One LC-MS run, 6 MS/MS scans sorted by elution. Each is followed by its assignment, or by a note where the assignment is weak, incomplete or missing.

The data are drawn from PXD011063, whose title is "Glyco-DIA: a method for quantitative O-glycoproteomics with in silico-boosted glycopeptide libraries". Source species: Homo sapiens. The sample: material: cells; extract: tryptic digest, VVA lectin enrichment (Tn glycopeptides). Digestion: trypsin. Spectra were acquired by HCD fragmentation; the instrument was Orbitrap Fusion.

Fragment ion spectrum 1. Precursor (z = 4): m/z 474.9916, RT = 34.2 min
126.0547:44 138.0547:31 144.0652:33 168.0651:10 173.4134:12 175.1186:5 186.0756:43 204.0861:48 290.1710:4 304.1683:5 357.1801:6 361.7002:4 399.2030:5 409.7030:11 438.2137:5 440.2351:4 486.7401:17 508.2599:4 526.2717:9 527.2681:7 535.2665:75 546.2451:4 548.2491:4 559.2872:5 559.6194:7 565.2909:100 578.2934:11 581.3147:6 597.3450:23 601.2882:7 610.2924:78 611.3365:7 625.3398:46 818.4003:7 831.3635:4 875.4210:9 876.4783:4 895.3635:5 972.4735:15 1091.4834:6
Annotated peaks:
ion	m/z
y1 +R	175.1186
y3 +HQ	440.2351
y4 +S	527.2681
y7 +PGH	818.4003
y7++	409.7030
y8 +G	875.4210
y8++	438.2137
y9 +P	972.4735
y9++	486.7401
y10++ +P	535.2665
y10+++	357.1801
b6	526.2717
b7 +V	625.3398
b8++ +P	361.7002
b6-H2O	508.2599
b7-H2O++	304.1683
a7	597.3450
HexNAc fragment	138.0547
HexNAc fragment	144.0652
HexNAc-2H2O	168.0651
HexNAc-H2O	186.0756
HexNAc	204.0861
Y0+++	565.2909
Putative peptide: GRGPGTVPPGPGHSHQR plus O-linked sugar of composition HexNAc1 (+203.079 Da), site not determined
Confidence: 0.90
Competing matches: n/a
Observed mass: 1895.937 Da

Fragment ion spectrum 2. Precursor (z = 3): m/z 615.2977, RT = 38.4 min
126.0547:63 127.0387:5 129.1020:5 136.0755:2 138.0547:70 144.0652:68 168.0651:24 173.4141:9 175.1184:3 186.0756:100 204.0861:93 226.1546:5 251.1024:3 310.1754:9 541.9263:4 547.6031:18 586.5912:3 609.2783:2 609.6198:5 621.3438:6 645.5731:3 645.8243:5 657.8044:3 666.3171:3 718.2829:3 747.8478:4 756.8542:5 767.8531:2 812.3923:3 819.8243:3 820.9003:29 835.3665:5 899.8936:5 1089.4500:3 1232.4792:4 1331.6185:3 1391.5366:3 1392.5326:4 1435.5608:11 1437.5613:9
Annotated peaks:
ion	m/z
y2 +YK	310.1754
y8	1089.4500
y9++ +K	609.2783
y10++ +P	657.8044
y12++ +PT	756.8542
b2 +KP	226.1546
b11	1331.6185
b11++	666.3171
b12++ +Y	747.8478
y1-H2O	129.1020
HexNAc fragment	138.0547
HexNAc fragment	144.0652
HexNAc-2H2O	168.0651
HexNAc-H2O	186.0756
HexNAc	204.0861
Y0+++	547.6031
Y0++	820.9003
imm(Y)	136.0755
Putative peptide: KPTPKPC[Carbamidomethyl]TEYEYK plus O-linked sugar of composition HexNAc1 (+203.079 Da), site not determined
Confidence: 0.90
Competing matches: n/a
Observed mass: 1842.871 Da

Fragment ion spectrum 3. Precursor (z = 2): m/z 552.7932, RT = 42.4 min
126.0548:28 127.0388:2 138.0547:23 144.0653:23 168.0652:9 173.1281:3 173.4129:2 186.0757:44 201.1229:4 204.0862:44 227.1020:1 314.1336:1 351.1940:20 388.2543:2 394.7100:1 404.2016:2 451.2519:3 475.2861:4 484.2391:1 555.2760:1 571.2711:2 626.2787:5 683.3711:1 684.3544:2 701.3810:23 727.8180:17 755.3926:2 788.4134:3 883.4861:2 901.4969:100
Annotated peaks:
ion	m/z
y4	388.2543
y5 +S	475.2861
y7 +PE	701.3810
y7++	351.1940
y8 +S	788.4134
y8++	394.7100
b2 +IS	201.1229
b6	571.2711
b7 +L	684.3544
b8 +A	755.3926
y7-H2O	683.3711
a2	173.1281
HexNAc fragment	138.0547
HexNAc fragment	144.0653
HexNAc-2H2O	168.0652
HexNAc-H2O	186.0757
HexNAc	204.0862
Y0++	451.2519
Y0	901.4969
internal PE	227.1020
internal SPE	314.1336
internal PESGL	484.2391
internal PESGLA	555.2760
Putative peptide: ISPESGLAK + O-linked sugar of composition HexNAc1 (+203.079 Da) (site open)
Confidence: 0.90
Competing matches: n/a
Observed mass: 1103.572 Da

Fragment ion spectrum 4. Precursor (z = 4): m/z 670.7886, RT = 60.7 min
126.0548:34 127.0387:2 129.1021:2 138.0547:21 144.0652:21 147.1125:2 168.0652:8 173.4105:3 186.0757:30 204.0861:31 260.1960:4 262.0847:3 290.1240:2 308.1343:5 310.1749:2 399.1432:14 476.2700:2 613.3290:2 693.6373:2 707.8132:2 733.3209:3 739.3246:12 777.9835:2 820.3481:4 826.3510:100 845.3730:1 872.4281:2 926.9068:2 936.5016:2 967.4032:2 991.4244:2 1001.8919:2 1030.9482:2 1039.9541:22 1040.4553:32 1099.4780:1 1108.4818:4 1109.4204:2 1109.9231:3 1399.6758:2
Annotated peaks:
ion	m/z
y1 +K	147.1125
y2 +L	260.1960
y4 +SE	476.2700
y5 +H	613.3290
y7 +C[Carbamidomethyl]V	872.4281
y12++	707.8132
y14++ +FQ	845.3730
y15++ +Y	926.9068
y16++ +E	991.4244
y17++ +P	1039.9541
y17+++	693.6373
y18++ +H	1108.4818
y18+++	739.3246
b2 +TC[Carbamidomethyl]	262.0847
b3 +H	399.1432
b18++	1109.4204
y1-H2O	129.1021
y17-H2O++	1030.9482
y18-H2O++	1099.4780
HexNAc fragment	138.0547
HexNAc fragment	144.0652
HexNAc-2H2O	168.0652
HexNAc-H2O	186.0757
HexNAc	204.0861
Y0+++	826.3510
y17++ isotope	1040.4553
b18++ isotope	1109.9231
Putative peptide: TC[Carbamidomethyl]HPEYFQC[Carbamidomethyl]TSGHC[Carbamidomethyl]VHSELK + O-linked sugar of composition HexNAc1 (+203.079 Da) (site open)
Confidence: 0.90
Competing matches: n/a
Observed mass: 2679.125 Da

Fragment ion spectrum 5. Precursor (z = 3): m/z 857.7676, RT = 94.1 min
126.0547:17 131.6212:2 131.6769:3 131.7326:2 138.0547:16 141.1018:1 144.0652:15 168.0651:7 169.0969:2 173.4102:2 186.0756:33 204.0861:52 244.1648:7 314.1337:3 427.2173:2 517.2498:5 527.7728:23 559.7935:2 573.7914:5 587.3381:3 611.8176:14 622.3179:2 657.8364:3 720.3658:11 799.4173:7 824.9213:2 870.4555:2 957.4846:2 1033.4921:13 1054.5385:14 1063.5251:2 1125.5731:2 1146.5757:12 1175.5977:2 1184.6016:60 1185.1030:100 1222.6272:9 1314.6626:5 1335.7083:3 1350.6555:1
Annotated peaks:
ion	m/z
y2 +PK	244.1648
y5 +LTE	587.3381
y7 +PD	799.4173
y8 +A	870.4555
y9 +S	957.4846
y10 +P	1054.5385
y10++	527.7728
y11 +A	1125.5731
y12 +P	1222.6272
y12++	611.8176
y13 +L	1335.7083
y16++ +PTD	824.9213
b6	720.3658
b9 +PTD	1033.4921
b9++	517.2498
b10 +L	1146.5757
b10++	573.7914
b11++ +P	622.3179
b12 +A	1314.6626
b12++	657.8364
y8-NH3++	427.2173
HexNAc fragment	138.0547
HexNAc fragment	144.0652
HexNAc-2H2O	168.0651
HexNAc-H2O	186.0756
HexNAc	204.0861
Y0++	1184.6016
internal PA-CO	141.1018
internal PA	169.0969
internal PTD	314.1337
Y0++ isotope	1185.1030
Putative peptide: YRSEALPTDLPAPSAPDLTEPK plus O-linked sugar of composition HexNAc1 (+203.079 Da), site not determined
Confidence: 0.90
Competing matches: n/a
Observed mass: 2570.281 Da

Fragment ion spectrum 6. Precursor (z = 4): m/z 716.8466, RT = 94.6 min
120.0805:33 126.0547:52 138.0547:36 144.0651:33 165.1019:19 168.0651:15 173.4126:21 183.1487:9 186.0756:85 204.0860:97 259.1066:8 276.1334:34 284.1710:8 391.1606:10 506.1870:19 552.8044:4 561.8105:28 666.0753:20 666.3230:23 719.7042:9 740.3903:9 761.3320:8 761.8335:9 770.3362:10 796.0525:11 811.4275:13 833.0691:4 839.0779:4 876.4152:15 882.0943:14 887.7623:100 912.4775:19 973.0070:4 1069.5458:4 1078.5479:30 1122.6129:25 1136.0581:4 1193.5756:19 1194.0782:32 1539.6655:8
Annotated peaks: none
Putative peptide: no confident match
Observed mass: 2863.357 Da